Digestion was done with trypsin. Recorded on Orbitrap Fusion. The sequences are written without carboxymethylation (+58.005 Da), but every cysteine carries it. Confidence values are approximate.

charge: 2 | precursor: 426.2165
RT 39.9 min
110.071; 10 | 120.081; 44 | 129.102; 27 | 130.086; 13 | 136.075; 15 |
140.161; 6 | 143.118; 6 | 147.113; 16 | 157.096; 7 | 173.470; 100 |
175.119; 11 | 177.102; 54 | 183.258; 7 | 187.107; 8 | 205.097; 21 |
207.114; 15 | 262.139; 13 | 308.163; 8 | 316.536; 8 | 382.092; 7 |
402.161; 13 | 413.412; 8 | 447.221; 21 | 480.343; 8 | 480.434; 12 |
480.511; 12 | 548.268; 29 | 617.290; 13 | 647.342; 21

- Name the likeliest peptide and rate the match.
  GFVTGGADK (firm)

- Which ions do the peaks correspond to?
  120.081 immonium F, 129.102 y1-H2O, 130.086 y1-NH3, 147.113 y1, 177.102 a2, 205.097 b2, 262.139 y2, 447.221 y5, 548.268 y6, 647.342 y7

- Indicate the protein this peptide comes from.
  WD repeat-containing protein 3 (WDR3, Q9UNX4), residues 510 to 518.